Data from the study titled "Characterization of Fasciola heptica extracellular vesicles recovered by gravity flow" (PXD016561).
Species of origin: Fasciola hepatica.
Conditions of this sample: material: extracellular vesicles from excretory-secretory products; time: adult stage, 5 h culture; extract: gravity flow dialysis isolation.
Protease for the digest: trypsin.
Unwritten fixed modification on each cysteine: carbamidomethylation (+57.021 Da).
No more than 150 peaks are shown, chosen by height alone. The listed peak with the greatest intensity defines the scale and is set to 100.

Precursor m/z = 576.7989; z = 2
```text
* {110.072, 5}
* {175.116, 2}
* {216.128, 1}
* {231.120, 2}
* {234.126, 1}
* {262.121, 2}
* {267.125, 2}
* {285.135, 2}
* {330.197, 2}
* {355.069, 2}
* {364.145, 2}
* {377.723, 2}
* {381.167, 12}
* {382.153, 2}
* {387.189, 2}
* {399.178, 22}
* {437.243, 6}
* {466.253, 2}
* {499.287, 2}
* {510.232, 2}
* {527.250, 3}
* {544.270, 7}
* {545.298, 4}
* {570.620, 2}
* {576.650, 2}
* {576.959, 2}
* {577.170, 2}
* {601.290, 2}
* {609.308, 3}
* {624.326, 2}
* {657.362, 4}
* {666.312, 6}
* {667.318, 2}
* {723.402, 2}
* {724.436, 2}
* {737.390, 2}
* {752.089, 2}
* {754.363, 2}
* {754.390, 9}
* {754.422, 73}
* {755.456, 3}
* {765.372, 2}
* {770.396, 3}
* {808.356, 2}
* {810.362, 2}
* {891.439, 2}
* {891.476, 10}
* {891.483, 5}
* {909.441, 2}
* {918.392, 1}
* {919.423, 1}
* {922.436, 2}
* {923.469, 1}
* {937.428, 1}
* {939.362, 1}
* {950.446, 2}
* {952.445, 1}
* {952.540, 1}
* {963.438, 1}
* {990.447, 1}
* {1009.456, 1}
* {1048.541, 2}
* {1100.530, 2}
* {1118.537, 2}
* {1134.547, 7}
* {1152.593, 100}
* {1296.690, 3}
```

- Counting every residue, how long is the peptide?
  10 residues in total.

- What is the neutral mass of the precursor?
  1151.583 Da, from (m/z − 1.00728) × 2.

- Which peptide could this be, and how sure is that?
  NFHPLPSANR
Est. probability: 99%

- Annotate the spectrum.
    110.072 immonium H
  175.116 y1
  234.126 a2
  262.121 b2
  285.135 internal FH
  381.167 b3-H2O
  382.153 b3-NH3
  399.178 b3
  437.243 y8-H2O²⁺
  527.250 y5-NH3
  609.308 b5
  657.362 y6
  737.390 y7-NH3
  754.422 y7
  891.476 y8
  1152.593 precursor

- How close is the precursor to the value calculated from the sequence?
  Theoretical m/z = 576.7991, thus error = -0.3 ppm.

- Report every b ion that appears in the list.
  b2, b3 and b5.

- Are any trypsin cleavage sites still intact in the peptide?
  It has none.

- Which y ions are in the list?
  y1, y6, y7 and y8.